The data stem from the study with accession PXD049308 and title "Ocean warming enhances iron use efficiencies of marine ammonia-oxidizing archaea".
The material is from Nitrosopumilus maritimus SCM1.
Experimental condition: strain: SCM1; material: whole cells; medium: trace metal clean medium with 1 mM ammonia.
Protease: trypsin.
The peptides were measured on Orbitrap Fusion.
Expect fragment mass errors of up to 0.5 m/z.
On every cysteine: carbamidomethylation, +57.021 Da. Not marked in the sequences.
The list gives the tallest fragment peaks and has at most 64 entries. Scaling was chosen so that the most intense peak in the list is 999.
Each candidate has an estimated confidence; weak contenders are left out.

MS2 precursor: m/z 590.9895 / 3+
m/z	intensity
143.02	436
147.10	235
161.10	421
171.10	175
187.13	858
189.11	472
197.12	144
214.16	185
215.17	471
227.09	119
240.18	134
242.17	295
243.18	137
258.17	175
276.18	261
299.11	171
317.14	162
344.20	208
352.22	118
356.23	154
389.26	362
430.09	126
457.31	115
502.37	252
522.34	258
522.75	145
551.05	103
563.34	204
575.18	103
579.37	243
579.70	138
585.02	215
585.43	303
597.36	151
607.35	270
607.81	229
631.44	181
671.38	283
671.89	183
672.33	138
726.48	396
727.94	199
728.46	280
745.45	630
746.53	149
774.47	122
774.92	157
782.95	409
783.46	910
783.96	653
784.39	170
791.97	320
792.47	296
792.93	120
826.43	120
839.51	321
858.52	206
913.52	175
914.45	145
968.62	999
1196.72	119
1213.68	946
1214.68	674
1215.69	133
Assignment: STQIKPEELNEILEK
Match confidence: 99%
Mods: none
Elemental formula: C77H131N19O28
Cleavages seen: 11 of 14
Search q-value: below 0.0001
Source protein: HTH hxlR-type domain-containing protein (Nmar_0983, A9A3E7)
Order not shown by the fragments: S1-T2, P6-E8
Labelled peaks: 147.10 is y_1 | 276.18 is y_2 | 389.26 is y_3 | 502.37 is y_4 | 631.44 is y_5 | 745.45 is y_6 | 858.52 is y_7 | 1213.68 is y_10 | 607.35 is y_10(2+) | 671.38 is y_11(2+) | 727.94 is y_12(2+) | 791.97 is y_13(2+) | 189.11 is b_2 | 317.14 is b_3 | 913.52 is b_8 | 457.31 is b_8(2+) | 258.17 is y_2-H2O | 171.10 is b_2-H2O | 299.11 is b_3-H2O | 161.10 is a_2 | 585.02 is precursor-H2O(3+) | 746.53 is y_6 isotope | 1214.68 is y_10 isotope